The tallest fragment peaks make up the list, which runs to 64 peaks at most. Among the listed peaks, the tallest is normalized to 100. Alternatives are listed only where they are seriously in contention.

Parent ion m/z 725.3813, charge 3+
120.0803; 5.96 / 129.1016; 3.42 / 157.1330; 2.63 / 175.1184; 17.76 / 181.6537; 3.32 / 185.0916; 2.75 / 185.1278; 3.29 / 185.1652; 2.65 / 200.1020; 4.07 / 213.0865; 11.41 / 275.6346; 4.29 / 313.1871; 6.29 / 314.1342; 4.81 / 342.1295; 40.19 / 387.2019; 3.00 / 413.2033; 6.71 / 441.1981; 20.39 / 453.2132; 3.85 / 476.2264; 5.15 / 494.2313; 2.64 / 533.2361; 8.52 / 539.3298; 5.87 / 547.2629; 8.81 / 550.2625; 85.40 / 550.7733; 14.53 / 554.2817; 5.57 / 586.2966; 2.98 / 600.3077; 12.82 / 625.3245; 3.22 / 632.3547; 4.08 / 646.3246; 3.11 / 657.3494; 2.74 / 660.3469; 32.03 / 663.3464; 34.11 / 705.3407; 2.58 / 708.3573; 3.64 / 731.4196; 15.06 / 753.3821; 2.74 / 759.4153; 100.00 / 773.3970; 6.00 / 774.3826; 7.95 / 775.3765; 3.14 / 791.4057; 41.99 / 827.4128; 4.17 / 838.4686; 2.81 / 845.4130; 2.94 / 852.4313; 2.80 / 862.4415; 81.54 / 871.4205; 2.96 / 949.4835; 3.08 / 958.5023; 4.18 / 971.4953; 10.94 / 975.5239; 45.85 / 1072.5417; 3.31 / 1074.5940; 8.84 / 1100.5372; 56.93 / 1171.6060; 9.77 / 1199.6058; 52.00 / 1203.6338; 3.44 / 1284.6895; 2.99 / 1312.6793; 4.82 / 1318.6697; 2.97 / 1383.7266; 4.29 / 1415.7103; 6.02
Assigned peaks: {"imm(F)": 120.0803, "internal-AI-28": 157.1330, "y1": 175.1184, "internal-PD-28": 185.0916, "internal-AI": 185.1278, "internal-AQ": 200.1020, "internal-PD": 213.0865, "y4^2": 275.6346, "internal-IAQ": 313.1871, "internal-PDE": 342.1295, "y6-18^2": 387.2019, "internal-VPDE": 441.1981, "y3": 453.2132, "b4": 476.2264, "y4-17": 533.2361, "b5": 547.2629, "y4": 550.2625, "b10^2": 550.7733, "internal-PDEVI": 554.2817, "b11^2": 600.3077, "a6": 632.3547, "y5-17": 646.3246, "b6": 660.3469, "y5": 663.3464, "y12^2": 708.3573, "a7": 731.4196, "b7": 759.4153, "y6-18": 773.3970, "y6-17": 774.3826, "y6": 791.4057, "y7-17": 845.4130, "y7": 862.4415, "y8-17": 958.5023, "b9": 971.4953, "y8": 975.5239, "a10": 1072.5417, "y9": 1074.5940, "b10": 1100.5372, "a11": 1171.6060, "b11": 1199.6058, "y10": 1203.6338, "a12": 1284.6895, "b12": 1312.6793, "y11": 1318.6697, "b13": 1383.7266, "y12": 1415.7103}
Best candidate: GRFDAIVPDEVIAQLPYDR, 99%
Modifications: none
Elemental formula: C98H152N26O30
Species: Mycobacterium tuberculosis
Precursor neutral mass: 2173.122 Da
Residues whose order the peaks leave open: G1-D4, Y17-D18

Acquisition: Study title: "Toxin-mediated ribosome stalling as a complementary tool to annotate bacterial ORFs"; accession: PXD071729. Source organism: Mycobacterium tuberculosis H37Rv. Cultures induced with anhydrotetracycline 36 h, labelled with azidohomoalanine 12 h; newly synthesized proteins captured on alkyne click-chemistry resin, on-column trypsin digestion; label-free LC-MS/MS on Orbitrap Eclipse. Proteolytic enzyme: trypsin. Acquisition was done on Orbitrap Eclipse.